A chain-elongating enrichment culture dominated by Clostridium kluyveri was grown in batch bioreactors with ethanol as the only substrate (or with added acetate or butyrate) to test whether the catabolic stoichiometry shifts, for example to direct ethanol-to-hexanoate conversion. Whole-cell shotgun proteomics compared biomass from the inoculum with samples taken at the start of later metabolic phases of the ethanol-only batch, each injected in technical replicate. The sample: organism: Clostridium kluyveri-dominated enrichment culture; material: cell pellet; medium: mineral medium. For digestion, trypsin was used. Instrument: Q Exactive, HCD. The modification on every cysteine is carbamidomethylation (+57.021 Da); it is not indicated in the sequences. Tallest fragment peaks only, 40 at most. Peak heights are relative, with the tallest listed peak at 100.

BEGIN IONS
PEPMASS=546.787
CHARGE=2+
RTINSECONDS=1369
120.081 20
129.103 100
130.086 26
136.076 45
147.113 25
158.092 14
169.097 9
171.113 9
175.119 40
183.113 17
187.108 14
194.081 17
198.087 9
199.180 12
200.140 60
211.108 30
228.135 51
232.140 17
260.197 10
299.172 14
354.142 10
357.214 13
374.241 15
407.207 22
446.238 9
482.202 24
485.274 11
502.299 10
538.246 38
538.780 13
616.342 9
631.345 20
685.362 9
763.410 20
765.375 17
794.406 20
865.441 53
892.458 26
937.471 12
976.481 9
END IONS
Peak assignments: 147.113 y1, 260.197 y2, 374.241 y3, 502.299 y4, 631.345 y5, 794.406 y6, 865.441 y7, 228.135 b2, 299.172 b3, 129.103 y1-H2O, 130.086 y1-NH3, 357.214 y3-NH3, 485.274 y4-NH3, 976.481 y8-NH3, 211.108 b2-NH3, 200.140 a2, 136.076 imm Y
Rank 1: VQAYEQNLK
Chance of being right: 0.99
Modifications: none; Intensity explained: 57%; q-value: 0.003; Observed mass: 1091.559 Da; Termini: one end was not made by the enzyme